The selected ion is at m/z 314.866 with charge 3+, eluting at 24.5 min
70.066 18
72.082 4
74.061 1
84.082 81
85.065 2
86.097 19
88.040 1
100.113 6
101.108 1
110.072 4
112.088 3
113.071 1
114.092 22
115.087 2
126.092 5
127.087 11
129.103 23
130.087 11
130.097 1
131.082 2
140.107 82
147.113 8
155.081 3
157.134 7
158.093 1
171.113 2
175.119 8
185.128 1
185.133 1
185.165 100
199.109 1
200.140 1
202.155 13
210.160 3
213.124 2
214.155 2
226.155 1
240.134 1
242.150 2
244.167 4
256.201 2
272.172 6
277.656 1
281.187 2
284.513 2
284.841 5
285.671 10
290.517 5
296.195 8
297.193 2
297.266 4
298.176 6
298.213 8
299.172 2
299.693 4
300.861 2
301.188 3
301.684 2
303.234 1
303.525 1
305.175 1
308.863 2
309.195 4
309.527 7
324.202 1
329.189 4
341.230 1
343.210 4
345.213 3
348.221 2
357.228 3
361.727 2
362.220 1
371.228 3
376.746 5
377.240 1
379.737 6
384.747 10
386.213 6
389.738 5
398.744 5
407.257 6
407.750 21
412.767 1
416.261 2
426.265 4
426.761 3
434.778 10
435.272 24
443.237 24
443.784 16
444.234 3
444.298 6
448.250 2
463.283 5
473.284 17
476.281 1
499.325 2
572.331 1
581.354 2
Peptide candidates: {"K[Propionyl]RTRPTK": 0.40}
Assigned peaks:
mz,ion
147.113,y1
74.061,y1 2+
345.213,y3
301.684,y5 2+
379.737,y6 2+
341.230,b2
299.693,b4 2+
348.221,b5 2+
398.744,b6 2+
129.103,y1-H2O
130.087,y1-NH3
324.202,b2-NH3
581.354,b4-NH3
389.738,b6-H2O 2+
157.134,a1
308.863,prec-H2O 3+
309.195,prec-NH3 3+
70.066,imm P
84.082,imm K-NH3
101.108,imm K
112.088,imm R-NH3

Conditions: The specimen is from Homo sapiens. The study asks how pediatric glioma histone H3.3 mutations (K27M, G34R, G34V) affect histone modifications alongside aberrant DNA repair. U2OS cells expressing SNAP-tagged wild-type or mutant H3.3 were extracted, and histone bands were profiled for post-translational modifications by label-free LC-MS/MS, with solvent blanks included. Digestion of the proteins employed trypsin. Mass spectrometer: Q Exactive HF. Fragmentation method: HCD.